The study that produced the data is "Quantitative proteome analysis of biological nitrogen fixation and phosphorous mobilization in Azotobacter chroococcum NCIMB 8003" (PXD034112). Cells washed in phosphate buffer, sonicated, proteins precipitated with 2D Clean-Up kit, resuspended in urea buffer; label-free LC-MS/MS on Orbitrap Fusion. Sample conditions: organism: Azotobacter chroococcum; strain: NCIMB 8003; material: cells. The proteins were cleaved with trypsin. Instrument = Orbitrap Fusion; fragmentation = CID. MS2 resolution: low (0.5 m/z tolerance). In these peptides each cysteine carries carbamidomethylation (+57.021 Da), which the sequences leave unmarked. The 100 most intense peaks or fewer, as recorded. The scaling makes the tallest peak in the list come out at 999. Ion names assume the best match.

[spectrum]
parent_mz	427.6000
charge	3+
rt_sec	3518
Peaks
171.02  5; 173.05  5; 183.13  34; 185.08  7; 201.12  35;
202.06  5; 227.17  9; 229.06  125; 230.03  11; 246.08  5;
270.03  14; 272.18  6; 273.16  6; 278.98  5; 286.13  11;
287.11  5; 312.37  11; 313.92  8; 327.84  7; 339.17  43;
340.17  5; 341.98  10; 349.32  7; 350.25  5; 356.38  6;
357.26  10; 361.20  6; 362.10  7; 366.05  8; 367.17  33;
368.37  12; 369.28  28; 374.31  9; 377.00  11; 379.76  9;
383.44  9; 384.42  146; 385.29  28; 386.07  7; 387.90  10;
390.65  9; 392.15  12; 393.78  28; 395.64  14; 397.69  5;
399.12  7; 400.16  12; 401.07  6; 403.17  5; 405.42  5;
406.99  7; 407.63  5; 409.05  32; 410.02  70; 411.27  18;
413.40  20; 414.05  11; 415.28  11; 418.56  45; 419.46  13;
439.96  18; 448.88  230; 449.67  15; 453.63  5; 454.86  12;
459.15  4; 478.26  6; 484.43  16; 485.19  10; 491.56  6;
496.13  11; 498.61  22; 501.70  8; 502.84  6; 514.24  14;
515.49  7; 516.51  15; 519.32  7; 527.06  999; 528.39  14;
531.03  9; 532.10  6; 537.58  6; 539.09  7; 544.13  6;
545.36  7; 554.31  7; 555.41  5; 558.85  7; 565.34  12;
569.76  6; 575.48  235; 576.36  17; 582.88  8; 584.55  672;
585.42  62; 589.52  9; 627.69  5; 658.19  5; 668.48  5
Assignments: 384.42 y6^2, 527.06 y9^2 +GVE, 584.55 y10^2 +D, 229.06 b2 +ID, 575.48 y10-H2O^2, 201.12 a2, 448.88 y7^2 or b8^2
Sequence: IDGVELRLPLR
Estimated confidence: 99%
Other candidates: n/a
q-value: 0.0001
Residues the ladder does not order: G3-E5, L6-R11